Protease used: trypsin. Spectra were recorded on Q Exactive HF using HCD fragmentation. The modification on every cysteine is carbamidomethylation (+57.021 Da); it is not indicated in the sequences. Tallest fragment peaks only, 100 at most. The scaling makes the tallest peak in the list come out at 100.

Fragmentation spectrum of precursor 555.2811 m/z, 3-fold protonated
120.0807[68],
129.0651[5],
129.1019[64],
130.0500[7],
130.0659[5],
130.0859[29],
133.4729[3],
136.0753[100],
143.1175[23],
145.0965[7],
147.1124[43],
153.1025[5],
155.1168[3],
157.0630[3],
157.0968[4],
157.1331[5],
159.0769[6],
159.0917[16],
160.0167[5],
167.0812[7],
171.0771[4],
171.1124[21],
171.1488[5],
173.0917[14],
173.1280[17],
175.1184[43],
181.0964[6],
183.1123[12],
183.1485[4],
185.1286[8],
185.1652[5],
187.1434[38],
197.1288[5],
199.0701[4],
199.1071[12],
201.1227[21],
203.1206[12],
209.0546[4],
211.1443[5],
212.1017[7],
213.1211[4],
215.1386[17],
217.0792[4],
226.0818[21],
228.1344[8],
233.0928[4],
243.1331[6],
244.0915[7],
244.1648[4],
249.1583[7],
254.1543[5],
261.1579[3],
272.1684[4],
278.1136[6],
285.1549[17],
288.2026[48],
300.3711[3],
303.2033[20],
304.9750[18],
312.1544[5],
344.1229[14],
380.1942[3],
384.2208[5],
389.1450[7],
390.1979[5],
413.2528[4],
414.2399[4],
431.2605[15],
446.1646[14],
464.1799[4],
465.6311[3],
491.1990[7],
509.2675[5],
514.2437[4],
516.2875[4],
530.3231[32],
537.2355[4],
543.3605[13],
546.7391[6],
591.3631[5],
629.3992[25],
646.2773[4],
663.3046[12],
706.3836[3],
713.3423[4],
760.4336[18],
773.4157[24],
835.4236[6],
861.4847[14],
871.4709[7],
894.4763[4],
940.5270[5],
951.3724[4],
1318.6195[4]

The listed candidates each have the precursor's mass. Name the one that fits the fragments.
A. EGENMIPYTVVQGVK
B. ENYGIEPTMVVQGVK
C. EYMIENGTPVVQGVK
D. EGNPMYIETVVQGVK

(B)
Ion types: b and y; matched: 5 for A, 9 for B, 6 for C and 5 for D.

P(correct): 0.99
Peaks accounted for:
129.10	y1-H2O
130.09	y1-NH3
136.08	imm Y
147.11	y1
226.08	b2-H2O
244.09	b2
285.15	internal-VQG
303.20	y3
384.22	internal-VVQG
389.15	b3-H2O
413.25	y4-H2O
414.24	y4-NH3
431.26	y4
446.16	b4-H2O
464.18	b4
530.32	y5
629.40	y6
760.43	y7
861.48	y8
940.53	y9-H2O